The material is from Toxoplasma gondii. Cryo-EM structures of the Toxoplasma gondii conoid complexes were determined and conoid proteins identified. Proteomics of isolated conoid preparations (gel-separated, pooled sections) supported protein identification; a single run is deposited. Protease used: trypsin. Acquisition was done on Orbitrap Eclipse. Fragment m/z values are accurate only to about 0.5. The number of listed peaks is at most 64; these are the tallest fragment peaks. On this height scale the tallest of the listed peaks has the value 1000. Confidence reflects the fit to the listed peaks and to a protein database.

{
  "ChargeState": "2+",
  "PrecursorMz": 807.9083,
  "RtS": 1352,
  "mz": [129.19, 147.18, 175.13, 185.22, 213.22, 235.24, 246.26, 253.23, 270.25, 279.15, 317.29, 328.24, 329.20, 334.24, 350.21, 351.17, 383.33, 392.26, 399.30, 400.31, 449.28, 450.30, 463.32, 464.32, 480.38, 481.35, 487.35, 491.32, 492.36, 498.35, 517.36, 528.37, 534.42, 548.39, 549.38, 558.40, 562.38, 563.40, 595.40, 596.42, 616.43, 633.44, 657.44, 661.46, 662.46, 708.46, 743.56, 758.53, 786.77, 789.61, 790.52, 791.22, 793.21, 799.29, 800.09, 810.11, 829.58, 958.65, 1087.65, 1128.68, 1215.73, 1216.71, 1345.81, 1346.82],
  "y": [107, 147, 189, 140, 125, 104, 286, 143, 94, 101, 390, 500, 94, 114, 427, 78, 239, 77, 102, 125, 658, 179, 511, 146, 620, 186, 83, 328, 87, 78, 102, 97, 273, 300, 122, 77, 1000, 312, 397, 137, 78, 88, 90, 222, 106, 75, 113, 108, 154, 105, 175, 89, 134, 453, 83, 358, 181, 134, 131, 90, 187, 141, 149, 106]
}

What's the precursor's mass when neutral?
It comes to 1613.802 Da, via (m/z − 1.00728) × 2.

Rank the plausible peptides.
LREEEEASLASPQR
Reliability: 99%

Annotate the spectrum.
y_1 +R	175.13
y_3 +PQ	400.31
y_4 +S	487.35
y_5 +A	558.40
y_8 +ASL	829.58
y_9 +E	958.65
y_10 +E	1087.65
y_12 +EE	1345.81
b_2 +LR	270.25
b_3 +E	399.30
b_4 +E	528.37
b_5 +E	657.44
b_10	1128.68
b_11 +S	1215.73
y_3-NH3	383.33
b_2-NH3	253.23
y_7 or a_6	758.53
precursor-H2O^2+	799.29
y_12 isotope	1346.82

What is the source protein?
Gliding-associated protein GAP70 (GAP70, S8F2K4), residues 57 to 70.

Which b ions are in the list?
b2, b3, b4, b5, b10 and b11.

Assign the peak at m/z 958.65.
m/z 958.65 = y_9; the last 9 residues (EASLASPQR), charge 1+.

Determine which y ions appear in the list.
y1, y3, y4, y5, y8, y9, y10 and y12.